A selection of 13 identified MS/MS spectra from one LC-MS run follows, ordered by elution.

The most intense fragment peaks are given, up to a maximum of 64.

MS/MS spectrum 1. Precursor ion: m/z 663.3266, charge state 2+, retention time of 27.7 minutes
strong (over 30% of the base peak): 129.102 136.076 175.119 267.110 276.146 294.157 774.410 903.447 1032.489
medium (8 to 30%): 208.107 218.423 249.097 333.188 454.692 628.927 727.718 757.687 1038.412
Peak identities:
ion	m/z
a2	129.10
y1	175.12
int. HE-H2O	249.10
int. HE	267.11
b3-H2O	276.15
b3	294.16
y3	333.19
y8	774.41
y9	903.45
y10	1032.49
Match: GVHEEAGLAETGR 90%
Mass error: +1.1 ppm
Bond coverage: 5 of 12
Order taken from the database: G1-H3, A6-E10, T11-G12

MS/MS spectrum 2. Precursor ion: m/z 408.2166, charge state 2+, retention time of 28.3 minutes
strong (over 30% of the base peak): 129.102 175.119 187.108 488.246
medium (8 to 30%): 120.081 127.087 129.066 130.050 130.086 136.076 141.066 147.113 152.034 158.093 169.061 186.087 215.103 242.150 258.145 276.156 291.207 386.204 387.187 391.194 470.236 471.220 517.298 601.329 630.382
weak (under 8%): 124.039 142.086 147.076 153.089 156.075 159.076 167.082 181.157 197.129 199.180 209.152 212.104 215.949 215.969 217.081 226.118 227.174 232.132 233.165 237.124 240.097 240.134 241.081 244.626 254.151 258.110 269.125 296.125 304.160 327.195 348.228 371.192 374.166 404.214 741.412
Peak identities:
ion	m/z
y1-NH3	158.09
y1	175.12
a2	187.11
b2	215.10
int. SE	217.08
y4++	244.63
y2	304.16
y3-NH3	374.17
y3	391.19
y4-H2O	470.24
y4-NH3	471.22
y4	488.25
y5	601.33
Match: DVIPSER 98%
Mass error: +0.2 ppm
Bond coverage: 5 of 6
Order taken from the database: D1-V2

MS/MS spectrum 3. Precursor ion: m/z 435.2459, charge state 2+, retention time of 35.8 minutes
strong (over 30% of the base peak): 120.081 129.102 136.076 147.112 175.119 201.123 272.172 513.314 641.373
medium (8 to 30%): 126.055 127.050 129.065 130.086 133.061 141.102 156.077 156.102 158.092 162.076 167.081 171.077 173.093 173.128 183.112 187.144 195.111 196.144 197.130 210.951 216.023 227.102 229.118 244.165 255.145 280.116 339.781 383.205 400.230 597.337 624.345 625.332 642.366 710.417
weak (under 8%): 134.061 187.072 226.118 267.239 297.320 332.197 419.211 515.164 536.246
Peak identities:
ion	m/z
y1-NH3	158.09
y1	175.12
a2	201.12
b2	229.12
y2-NH3	255.15
y2	272.17
y3-NH3	383.21
y3	400.23
y4	513.31
y5-NH3	624.35
y5	641.37
Match: DIQLQPR 95%
Mass error: +0.7 ppm
Bond coverage: 5 of 6
Order taken from the database: D1-I2

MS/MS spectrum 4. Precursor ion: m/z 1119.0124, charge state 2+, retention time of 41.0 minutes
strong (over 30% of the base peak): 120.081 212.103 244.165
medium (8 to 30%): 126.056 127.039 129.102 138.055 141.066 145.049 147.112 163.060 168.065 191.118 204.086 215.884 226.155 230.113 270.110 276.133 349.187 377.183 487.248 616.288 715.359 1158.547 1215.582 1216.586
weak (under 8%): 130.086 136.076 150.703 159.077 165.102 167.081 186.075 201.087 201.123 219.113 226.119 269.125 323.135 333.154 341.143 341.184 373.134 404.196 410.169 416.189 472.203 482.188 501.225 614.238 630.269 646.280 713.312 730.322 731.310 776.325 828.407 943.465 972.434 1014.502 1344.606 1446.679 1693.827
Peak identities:
ion	m/z
immonium F	120.08
y1-H2O	129.10
y1-NH3	130.09
b2-H2O	141.07
y1	147.11
b2	159.08
int. AF-CO	191.12
int. AE	201.09
b3-H2O	212.10
int. AF	219.11
y2-H2O	226.16
b3	230.11
y2	244.17
int. FQ	276.13
int. FQG	333.15
int. GADP	341.14
y3-H2O	341.18
a4	349.19
int. EGAD	373.13
b4	377.18
y5	487.25
y6	616.29
b7-NH3	646.28
y7	715.36
y9	943.47
y10	1014.50
y12	1158.55
y13	1215.58
y13 M+1	1216.59
y14	1344.61
Match: GTAFQGTETEGGSAEVVEGADPK 99%
Mass error: -1.3 ppm
Bond coverage: 13 of 22
Protein match: Probable electron transfer flavoprotein subunit alpha (AFUA_7G05470, Q4WGL7)
Order taken from the database: G1-T2, Q5-T9, G12-S13, E15-V16, G19-D21

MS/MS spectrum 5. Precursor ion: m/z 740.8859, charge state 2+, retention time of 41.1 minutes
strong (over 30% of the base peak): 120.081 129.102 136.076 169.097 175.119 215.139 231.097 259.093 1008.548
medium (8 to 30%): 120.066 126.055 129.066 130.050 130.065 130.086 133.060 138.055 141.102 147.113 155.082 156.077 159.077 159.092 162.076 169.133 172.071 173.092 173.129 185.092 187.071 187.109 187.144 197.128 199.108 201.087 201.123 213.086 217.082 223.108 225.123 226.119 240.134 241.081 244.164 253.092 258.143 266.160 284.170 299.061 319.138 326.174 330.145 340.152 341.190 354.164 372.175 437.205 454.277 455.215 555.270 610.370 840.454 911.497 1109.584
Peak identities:
ion	m/z
y1-H2O	129.10
y1-NH3	130.09
y1	147.11
a2	231.10
b2-H2O	241.08
b2	259.09
y2-H2O	266.16
y2	284.17
y3	341.19
b3-H2O	354.16
b3	372.18
y4	454.28
b4-H2O	455.22
y6	610.37
y8	840.45
y9	911.50
y10	1008.55
y11	1109.58
Match: EEITPATEGVLGHK 99%
Mass error: +0.2 ppm
Bond coverage: 10 of 13
Order taken from the database: T7-E8, G9-V10

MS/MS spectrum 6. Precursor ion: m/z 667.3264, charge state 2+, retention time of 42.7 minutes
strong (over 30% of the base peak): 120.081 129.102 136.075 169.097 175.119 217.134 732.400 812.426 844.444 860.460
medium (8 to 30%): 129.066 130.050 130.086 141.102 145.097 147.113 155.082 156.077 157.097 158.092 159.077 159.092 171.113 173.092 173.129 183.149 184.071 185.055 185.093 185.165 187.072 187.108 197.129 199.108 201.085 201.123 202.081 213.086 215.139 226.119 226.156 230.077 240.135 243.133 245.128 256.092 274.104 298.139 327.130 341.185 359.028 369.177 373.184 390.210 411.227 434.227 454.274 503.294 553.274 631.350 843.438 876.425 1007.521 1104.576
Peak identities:
ion	m/z
immonium F	120.08
y1-NH3	158.09
y1	175.12
a2	202.08
b2	230.08
b3	327.13
y4-NH3	373.18
y4	390.21
y5	503.29
y6	631.35
y7	732.40
y8-NH3	843.44
y8	860.46
y9	1007.52
y10	1104.58
Match: NDPFQTQIGTGR 99%
Mass error: -3.0 ppm
Bond coverage: 8 of 11
Protein match: peptidylprolyl isomerase (NFIA_058120, A1DNU1)
Order taken from the database: N1-D2, G9-G11

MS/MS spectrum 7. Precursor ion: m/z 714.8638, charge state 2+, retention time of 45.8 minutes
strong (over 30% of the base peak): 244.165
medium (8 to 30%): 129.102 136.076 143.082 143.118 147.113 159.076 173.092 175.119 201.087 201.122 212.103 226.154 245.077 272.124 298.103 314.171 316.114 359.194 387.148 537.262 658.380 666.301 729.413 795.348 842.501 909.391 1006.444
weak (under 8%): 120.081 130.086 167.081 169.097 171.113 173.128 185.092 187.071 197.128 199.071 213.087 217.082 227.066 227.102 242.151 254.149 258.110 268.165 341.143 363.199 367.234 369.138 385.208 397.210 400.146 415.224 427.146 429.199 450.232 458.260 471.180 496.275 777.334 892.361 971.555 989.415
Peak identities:
ion	m/z
y1-H2O	129.10
y1-NH3	130.09
b2	143.08
y1	147.11
y2-H2O	226.15
y2	244.17
b3	272.12
int. AED-H2O	298.10
int. AEL	314.17
int. AED	316.11
y3	359.19
b4-H2O	369.14
int. AELA	385.21
b4	387.15
int. DAEL	429.20
y4	458.26
y6	658.38
y7	729.41
y8	842.50
Match: AAEDAELATVVDPK 99%
Mass error: -0.9 ppm
Bond coverage: 10 of 13
Order taken from the database: A5-E6, T9-V10

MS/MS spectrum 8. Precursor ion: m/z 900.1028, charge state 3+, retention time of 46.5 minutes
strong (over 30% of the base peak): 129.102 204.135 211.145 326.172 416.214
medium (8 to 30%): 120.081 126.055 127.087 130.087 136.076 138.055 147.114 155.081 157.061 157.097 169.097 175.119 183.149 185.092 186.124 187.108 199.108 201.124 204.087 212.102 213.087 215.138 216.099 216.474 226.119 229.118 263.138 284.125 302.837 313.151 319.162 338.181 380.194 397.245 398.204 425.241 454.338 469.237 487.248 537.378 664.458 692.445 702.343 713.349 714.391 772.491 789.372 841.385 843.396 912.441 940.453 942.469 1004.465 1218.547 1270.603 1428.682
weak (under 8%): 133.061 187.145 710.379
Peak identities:
ion	m/z
a2	129.10
y1-NH3	130.09
immonium Y	136.08
y1	147.11
b2	157.10
int. AP	169.10
int. PL-CO	183.15
int. SP	185.09
y2-H2O	186.12
y2-NH3	187.11
int. PT	199.11
int. LD-CO	201.12
y2	204.14
int. PL	211.15
int. PD	213.09
int. TN	216.10
b3-H2O	226.12
int. LD	229.12
int. APD	284.13
b4-H2O	313.15
y3	319.16
int. PLD	326.17
y4-H2O	398.20
y4	416.21
int. VPLD	425.24
y5-H2O	469.24
y5	487.25
y8	702.34
y9	789.37
y11	1004.47
y13	1218.55
b13	1270.60
y15	1428.68
Match: GVSSPPPTNYGNVPLDVSQSGSAAPDGK 90%
Mass error: -0.6 ppm
Bond coverage: 11 of 27
Protein match: SH3 domain protein (NFIA_068510, A1D7I7)
Order taken from the database: G1-V2, S3-V13, P14-L15, D16-V17, S18-Q19, G21-A23

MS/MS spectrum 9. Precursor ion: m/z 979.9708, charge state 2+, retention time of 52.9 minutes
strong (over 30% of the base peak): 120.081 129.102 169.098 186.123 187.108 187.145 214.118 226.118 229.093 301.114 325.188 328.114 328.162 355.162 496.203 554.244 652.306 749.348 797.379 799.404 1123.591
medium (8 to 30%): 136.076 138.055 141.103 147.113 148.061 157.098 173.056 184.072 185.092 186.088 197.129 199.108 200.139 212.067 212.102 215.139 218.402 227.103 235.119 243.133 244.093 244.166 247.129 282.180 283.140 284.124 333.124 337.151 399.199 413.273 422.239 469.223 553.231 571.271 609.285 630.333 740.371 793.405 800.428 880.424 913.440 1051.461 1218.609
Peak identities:
ion	m/z
immonium F	120.08
y1-H2O	129.10
immonium Y	136.08
y1	147.11
b2	173.06
b3	244.09
y2	244.17
b4	301.11
y7	799.40
y8	913.44
y10	1123.59
Match: DGAGQM[+15.9949]FIPLNPHAYSPK 90%
Mass error: -4.4 ppm
Bond coverage: 8 of 17
Order taken from the database: D1-G2, Q5-I8, P9-L10, P12-S16

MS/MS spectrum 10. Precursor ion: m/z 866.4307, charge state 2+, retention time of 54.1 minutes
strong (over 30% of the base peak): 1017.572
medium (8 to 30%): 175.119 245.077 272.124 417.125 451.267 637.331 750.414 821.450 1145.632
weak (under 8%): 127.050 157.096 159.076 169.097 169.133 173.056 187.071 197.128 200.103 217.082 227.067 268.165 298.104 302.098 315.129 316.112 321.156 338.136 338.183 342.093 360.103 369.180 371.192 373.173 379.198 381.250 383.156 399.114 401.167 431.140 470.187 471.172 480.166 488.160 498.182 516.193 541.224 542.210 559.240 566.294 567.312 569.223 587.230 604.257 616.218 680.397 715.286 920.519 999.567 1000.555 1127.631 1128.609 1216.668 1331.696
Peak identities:
ion	m/z
b2	157.10
int. DA-CO	159.08
int. PV-CO	169.13
int. GD	173.06
y1	175.12
int. DA	187.07
int. PV	197.13
int. AQ	200.10
int. DE-CO	217.08
int. DE-H2O	227.07
int. DE	245.08
int. PVA	268.17
b3	272.12
int. EDA-H2O	298.10
int. GDE	302.10
int. DAQ	315.13
int. EDA	316.11
y2-NH3	321.16
y2	338.18
int. DED-H2O	342.09
int. DED	360.10
int. ALAD	371.19
a4	373.17
int. PVAL	381.25
b4-H2O	383.16
b4	401.17
int. GDED	417.13
int. DEDA	431.14
y3	451.27
b5-H2O	498.18
b5	516.19
a6	559.24
y4	566.29
int. PVALAD	567.31
b6-H2O	569.22
b6	587.23
y5	637.33
b7	715.29
y6	750.41
y7	821.45
y8	920.52
y9-H2O	999.57
y9-NH3	1000.56
y9	1017.57
y10-H2O	1127.63
y10-NH3	1128.61
y10	1145.63
y11	1216.67
y12	1331.70
Match: VGDEDAQPVALADIYR 99%
Mass error: -0.4 ppm
Bond coverage: 14 of 15
Protein match: SnoaL-like domain-containing protein (NFIA_106720, A1CX32)
Order taken from the database: V1-G2

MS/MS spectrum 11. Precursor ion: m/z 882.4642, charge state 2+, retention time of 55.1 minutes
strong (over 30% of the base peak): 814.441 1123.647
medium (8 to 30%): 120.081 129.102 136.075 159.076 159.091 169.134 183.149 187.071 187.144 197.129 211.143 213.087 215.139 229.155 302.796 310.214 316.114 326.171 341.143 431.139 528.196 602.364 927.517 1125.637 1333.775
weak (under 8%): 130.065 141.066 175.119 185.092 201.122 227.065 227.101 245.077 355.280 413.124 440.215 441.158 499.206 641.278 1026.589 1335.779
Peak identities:
ion	m/z
a2	159.08
int. PV-CO	169.13
y1	175.12
int. PI-CO	183.15
int. DP-CO	185.09
b2	187.07
int. PV	197.13
int. IS	201.12
int. PI	211.14
int. DP	213.09
int. ED-H2O	227.07
int. ED	245.08
int. IPV	310.21
b3	316.11
int. DPI	326.17
int. PDQ	341.14
b4-H2O	413.12
b4	431.14
int. PDQV	440.22
b5	528.20
y5	602.36
b6	641.28
y7	814.44
y8	927.52
y9	1026.59
y10	1123.65
y12	1333.78
Match: DAEDPIPVIPDQVISR 99%
Mass error: +2.1 ppm
Bond coverage: 10 of 15
Order taken from the database: D1-A2, P10-D11, Q12-S15

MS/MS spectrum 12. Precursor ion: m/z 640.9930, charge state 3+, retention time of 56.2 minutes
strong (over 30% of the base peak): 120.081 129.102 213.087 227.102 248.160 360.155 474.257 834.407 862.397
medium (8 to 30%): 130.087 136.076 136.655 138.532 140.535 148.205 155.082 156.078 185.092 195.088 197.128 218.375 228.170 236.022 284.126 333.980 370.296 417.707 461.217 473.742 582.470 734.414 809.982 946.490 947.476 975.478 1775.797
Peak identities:
ion	m/z
immonium F	120.08
y1-H2O	129.10
y1-NH3	130.09
a2	155.08
int. PD-CO	185.09
int. GH	195.09
int. PD	213.09
int. PE	227.10
y2	248.16
a3	284.13
int. PDF	360.16
y8++	473.74
y4	474.26
y6	734.41
a8	834.41
b8	862.40
y8	946.49
b9	975.48
Match: [-17.0265]-QAEIDKGHLPDFLPETK 90%
Mass error: -3.0 ppm
Bond coverage: 5 of 16
Order taken from the database: Q1-H8, P10-D11, F12-L13, P14-E15, T16-K17

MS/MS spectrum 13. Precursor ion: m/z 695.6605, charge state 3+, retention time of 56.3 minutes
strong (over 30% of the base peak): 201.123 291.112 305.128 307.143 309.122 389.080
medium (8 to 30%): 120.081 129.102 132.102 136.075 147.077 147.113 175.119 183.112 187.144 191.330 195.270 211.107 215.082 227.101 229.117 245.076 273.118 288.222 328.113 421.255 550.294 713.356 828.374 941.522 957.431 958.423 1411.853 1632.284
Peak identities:
ion	m/z
immonium F	120.08
immonium Y	136.08
y1	175.12
a2	201.12
b2-H2O	211.11
b2	229.12
y3	421.26
y4	550.29
y5	713.36
y6	828.37
y7	957.43
Match: EVVIDEVSQEEDYEVFR 90%
Mass error: +0.5 ppm
Bond coverage: 7 of 16
Order taken from the database: E1-V2, V3-E10, V15-F16

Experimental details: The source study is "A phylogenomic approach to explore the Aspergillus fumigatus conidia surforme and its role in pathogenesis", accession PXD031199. Trypsin shaving of 1e9 conidia for 5 min at 37 C, filtered, acidified, dried; nanoLC (C18, 90 min gradient) on Q Exactive HF, Top15 DDA, positive mode. Sample conditions: material: conidial surface peptides (trypsin shaving); medium: potato dextrose agar. Peptides were generated by digestion with trypsin. The peptides were measured on Q Exactive HF.